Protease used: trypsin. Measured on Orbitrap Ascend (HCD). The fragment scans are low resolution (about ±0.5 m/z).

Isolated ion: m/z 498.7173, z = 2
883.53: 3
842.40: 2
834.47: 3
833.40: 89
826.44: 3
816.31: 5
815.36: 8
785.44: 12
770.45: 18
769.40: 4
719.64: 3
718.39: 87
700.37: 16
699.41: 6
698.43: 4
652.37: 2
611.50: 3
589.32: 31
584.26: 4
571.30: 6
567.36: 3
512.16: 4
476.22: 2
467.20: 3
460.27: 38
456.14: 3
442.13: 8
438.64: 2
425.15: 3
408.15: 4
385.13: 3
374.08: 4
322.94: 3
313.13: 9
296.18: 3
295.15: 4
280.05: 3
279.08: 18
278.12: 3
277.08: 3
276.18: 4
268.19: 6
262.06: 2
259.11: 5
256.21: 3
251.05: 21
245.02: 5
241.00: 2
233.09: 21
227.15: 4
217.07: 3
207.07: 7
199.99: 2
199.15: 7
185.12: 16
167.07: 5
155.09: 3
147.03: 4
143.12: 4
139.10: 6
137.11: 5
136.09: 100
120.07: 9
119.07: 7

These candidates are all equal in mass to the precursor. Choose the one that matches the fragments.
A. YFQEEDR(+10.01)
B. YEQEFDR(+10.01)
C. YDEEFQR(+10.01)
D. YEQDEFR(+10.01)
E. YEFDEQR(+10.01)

Candidate C: YDEEFQR(+10.01).

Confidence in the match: confident
Peak assignments: 833.40 is y6, 718.39 is y5, 460.27 is y3, 589.32 is y4, 251.05 is a2, 279.08 is b2, 185.12 is y1, 700.37 is y5-H2O, 120.07 is imm F, 313.13 is y2, 815.36 is y6-H2O, 442.13 is y3-H2O, 571.30 is y4-H2O, 408.15 is b3, 834.47 is y6 iso1